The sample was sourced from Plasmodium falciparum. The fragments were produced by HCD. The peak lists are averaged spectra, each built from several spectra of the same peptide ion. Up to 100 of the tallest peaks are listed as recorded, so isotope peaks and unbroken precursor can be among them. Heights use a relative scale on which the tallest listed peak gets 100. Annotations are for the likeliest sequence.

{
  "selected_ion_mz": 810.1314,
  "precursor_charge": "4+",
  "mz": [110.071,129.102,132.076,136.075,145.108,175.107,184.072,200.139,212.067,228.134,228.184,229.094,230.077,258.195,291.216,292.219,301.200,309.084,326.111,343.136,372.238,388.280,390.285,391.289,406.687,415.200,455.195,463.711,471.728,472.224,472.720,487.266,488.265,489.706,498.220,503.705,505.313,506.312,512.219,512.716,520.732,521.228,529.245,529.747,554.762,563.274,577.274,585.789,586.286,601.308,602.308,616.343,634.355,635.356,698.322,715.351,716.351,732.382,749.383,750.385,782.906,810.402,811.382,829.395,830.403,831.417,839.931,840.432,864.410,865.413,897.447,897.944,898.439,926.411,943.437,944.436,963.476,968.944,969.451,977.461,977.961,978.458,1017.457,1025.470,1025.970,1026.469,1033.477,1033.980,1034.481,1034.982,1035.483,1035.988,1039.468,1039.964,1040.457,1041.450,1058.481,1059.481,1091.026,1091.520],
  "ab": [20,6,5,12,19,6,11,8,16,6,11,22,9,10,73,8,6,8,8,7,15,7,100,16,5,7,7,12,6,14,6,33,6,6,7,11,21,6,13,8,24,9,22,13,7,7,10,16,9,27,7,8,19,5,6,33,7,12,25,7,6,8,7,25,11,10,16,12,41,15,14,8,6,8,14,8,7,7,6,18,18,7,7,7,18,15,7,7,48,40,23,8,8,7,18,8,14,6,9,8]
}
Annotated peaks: y1 at 291.216; y2 at 390.285; y3 at 505.313; y4 at 634.355; y5 at 749.383; y6 at 864.410; y7 at 963.476; y10++ at 732.382; y11++ at 782.906; y12++ at 839.931; y13++ at 897.447; y14++ at 977.461; y15++ at 1034.481; y16++ at 1091.026; b1 at 258.195; b2 at 372.238; b3 at 487.266; b4 at 601.308; b5 at 715.351; b6 at 829.395; b7 at 943.437; y4-H2O at 616.343; y12-NH3++ at 831.417; y14-NH3++ at 968.944; y15-H2O++ at 1025.470; y15-NH3++ at 1025.970; b5-NH3 at 698.322; b7-NH3 at 926.411; b8-H2O at 1039.468; b8-NH3 at 1040.457; int(NI-CO) at 200.139; int(NI) at 228.134; int(NN) at 229.094; int(ND) at 230.077; int(NNN) at 343.136; whole tag at 145.108; y1 isotope at 292.219; y2 isotope at 391.289; b3 isotope at 488.265; y3 isotope at 506.312; b4 isotope at 602.308; y4 isotope at 635.356; b5 isotope at 716.351; y5 isotope at 750.385; b6 isotope at 830.403; y12++ isotope at 840.432; y6 isotope at 865.413; y13++ isotope at 897.944; y13++ 2nd isotope at 898.439; b7 isotope at 944.436; y14-NH3++ isotope at 969.451; y14++ isotope at 977.961; y14++ 2nd isotope at 978.458; y15-NH3++ isotope at 1026.469; y15++ isotope at 1034.982; y15++ 2nd isotope at 1035.483; y15++ 3rd isotope at 1035.988; b8-NH3 isotope at 1041.450; y16++ isotope at 1091.520
Best match: (+144.10)-INDNNNNNINC(+57.02)DNTK(+144.10)NNVDDEDVK(+144.10)
Certainty: 0.99
Modified residues: an iTRAQ 4-plex tag on the N-terminus, carbamidomethylation on C11, an iTRAQ 4-plex tag on K15 and an iTRAQ 4-plex tag on K24
Calculated monoisotopic mass: 3236.4965 Da
Intensity explained: 71%